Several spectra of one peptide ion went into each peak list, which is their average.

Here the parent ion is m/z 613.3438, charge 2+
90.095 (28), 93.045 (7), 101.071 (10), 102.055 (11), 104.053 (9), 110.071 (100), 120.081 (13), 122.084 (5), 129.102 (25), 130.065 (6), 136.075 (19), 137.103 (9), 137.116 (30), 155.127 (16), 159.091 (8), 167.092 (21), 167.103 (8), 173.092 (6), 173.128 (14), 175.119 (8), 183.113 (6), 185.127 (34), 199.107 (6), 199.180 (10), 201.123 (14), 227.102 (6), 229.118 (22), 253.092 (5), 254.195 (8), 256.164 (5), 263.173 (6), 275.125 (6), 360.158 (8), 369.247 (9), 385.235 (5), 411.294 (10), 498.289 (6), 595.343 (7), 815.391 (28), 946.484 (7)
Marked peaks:
m/z 185.127: y1
m/z 411.294: y3
m/z 946.484: y7
m/z 815.391: b6
m/z 263.173: b2-NH3
m/z 101.071: imm Q
m/z 102.055: imm E
m/z 136.075: imm Y
Assignment: LR(+10)EYQDIIR(+10)
Confidence: 0.90
Molecular formula: C41[13C]12H88N8[15N]8O16; Bond coverage: 3 of 8; Protein match: Cell division protein ZipA (zipA, P77173); Organism: Escherichia coli; Order not fixed by the main ion series: L1-R2, E3-D6

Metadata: Sample organism: Escherichia coli. Acquired with HCD fragmentation.